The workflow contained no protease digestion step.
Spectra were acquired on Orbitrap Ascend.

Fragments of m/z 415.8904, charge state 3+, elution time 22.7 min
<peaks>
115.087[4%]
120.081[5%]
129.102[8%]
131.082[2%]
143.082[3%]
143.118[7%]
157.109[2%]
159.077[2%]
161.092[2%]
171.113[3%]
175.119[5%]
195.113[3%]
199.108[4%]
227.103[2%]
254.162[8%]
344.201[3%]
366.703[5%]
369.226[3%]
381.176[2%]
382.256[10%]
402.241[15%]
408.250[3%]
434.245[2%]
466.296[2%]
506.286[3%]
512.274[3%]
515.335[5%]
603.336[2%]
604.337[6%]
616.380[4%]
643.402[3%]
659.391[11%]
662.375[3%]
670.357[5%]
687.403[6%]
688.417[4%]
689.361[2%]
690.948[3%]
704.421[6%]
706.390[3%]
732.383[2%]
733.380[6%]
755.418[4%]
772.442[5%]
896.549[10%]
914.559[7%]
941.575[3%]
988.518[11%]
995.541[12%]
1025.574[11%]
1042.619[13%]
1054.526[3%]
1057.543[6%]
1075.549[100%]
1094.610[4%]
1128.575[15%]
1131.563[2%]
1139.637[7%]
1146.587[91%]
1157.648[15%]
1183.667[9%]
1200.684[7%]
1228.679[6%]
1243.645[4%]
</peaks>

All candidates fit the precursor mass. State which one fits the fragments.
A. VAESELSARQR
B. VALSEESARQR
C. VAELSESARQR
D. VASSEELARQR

Choose D, VASSEELARQR.

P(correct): 99%
Ion assignments:
AS-CO internal	131.08
a2	143.12
y1-H2O	157.11
AS internal	159.08
b2	171.11
y1	175.12
y5	643.40
y6-NH3	755.42
y6	772.44
y8	988.52
b10-NH3	1054.53
y9-H2O	1057.54
y9	1075.55
y10-H2O	1128.58
y10	1146.59
Probable second peptide in the scan: RPKSAFKVQNA, 3+, precursor 415.91. Ions: b2 254.16, b3 382.26, y6 706.39, b8 914.56, b9 1042.62